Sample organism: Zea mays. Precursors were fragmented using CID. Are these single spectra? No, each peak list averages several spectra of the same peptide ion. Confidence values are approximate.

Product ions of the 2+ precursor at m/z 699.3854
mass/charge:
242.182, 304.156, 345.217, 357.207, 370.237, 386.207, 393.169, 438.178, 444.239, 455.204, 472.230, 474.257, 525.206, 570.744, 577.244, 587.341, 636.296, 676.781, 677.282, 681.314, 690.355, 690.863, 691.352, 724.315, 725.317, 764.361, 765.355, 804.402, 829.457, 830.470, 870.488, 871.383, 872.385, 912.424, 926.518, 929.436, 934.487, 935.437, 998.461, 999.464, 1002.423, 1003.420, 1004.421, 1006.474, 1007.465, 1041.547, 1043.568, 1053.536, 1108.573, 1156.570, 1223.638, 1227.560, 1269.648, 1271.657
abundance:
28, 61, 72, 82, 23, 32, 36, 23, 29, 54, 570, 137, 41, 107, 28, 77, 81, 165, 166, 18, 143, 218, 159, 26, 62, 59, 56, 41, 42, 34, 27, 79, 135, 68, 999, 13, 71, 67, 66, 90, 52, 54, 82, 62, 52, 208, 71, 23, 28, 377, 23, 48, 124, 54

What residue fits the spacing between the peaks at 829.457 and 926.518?
Delta = 97.061; match: proline (P) (residue mass 97.053).

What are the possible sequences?
KIDDPELLEAVR (0.99)

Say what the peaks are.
{"y3": 345.217, "y4": 474.257, "y5": 587.341, "y7": 829.457, "y8": 926.518, "y9": 1041.547, "y10": 1156.570, "y11": 1269.648, "b2": 242.182, "b3": 357.207, "b4": 472.230, "b9": 1053.536, "b11": 1223.638, "b4-NH3": 455.204, "b6-NH3": 681.314, "a4": 444.239, "precursor-H2O++": 690.355, "precursor-NH3++": 690.863, "y7 iso1": 830.470}